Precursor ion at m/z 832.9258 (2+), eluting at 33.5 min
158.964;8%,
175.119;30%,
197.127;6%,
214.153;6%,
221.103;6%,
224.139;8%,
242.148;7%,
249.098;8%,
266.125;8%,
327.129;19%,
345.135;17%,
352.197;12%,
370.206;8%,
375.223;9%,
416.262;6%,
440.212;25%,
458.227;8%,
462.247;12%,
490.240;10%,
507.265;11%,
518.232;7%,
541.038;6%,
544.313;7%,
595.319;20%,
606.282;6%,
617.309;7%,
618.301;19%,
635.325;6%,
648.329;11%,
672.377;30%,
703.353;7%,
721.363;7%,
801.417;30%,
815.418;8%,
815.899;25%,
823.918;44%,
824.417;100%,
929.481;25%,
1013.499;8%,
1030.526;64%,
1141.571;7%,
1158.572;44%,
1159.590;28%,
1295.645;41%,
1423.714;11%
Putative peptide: QLQHQTQEQQQIR
Match confidence: almost certain, 99%
Chemical formula: C68H113N25O24; Monoisotopic mass: 1663.8390 Da; Source protein: Uncharacterized protein YMR160W (YMR160W, Q03823); Observed mass: 1663.837 Da; Residues whose order the peaks leave open: Q1-L2, Q11-I12
Peak annotations: [(175.119, "y1+"), (214.153, "a2+"), (224.139, "b2-H2O+"), (242.148, "b2+"), (266.125, "internal QH"), (352.197, "b3-H2O+"), (370.206, "b3+"), (416.262, "y3+"), (490.240, "b4-NH3+"), (507.265, "b4+"), (544.313, "y4+"), (617.309, "b5-H2O+"), (618.301, "b5-NH3+"), (635.325, "b5+"), (648.329, "y10++"), (672.377, "y5+"), (703.353, "y11-H2O++"), (801.417, "y6+"), (823.918, "parent-H2O++"), (824.417, "parent-NH3++"), (929.481, "y7+"), (1013.499, "y8-NH3+"), (1030.526, "y8+"), (1141.571, "y9-NH3+"), (1158.572, "y9+"), (1295.645, "y10+"), (1423.714, "y11+")]

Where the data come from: Sample organism: Saccharomyces cerevisiae. Sample conditions: material: whole cell lysate, affinity pulldown eluate; medium: YPD; time: mid-exponential phase. The peptides come from proteins digested with trypsin. Source instrument: Q Exactive.